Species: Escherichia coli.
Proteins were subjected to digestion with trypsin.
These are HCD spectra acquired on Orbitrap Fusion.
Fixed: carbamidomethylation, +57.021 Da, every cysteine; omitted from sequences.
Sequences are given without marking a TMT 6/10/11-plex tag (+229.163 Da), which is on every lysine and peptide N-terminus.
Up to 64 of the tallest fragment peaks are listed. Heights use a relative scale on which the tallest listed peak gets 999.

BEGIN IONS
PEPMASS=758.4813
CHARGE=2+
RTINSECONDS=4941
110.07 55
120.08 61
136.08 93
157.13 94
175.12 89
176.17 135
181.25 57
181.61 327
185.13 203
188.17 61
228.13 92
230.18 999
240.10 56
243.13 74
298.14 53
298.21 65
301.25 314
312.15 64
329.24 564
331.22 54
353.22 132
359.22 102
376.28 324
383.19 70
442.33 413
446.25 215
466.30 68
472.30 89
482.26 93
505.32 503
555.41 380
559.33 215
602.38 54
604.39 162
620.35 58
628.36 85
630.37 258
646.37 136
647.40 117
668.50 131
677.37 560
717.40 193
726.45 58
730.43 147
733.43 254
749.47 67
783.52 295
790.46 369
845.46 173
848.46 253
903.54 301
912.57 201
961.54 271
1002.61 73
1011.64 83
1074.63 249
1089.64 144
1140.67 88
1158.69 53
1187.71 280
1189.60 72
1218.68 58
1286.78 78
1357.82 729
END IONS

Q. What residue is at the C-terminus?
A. Residue: lysine (K).

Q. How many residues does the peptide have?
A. The peptide has 9 residues.

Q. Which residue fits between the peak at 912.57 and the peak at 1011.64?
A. Peak-to-peak difference 99.07; matches valine (V), residue mass 99.07.

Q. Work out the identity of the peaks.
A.
301.25	a1
329.24	b1
376.28	y1
442.33	b2
505.32	y2
555.41	b3
604.39	y3
668.50	b4
733.43	y4
749.47	precursor-H2O²⁺
783.52	b5
848.46	y5
912.57	b6
961.54	y6
1011.64	b7
1074.63	y7
1140.67	b8
1187.71	y8

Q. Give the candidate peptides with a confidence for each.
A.
* VILLDEVEK (confidence 0.99)

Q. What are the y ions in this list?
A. y1, y2, y3, y4, y5, y6, y7 and y8.

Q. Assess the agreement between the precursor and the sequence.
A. Expected m/z 758.4735; deviation +10.2 ppm.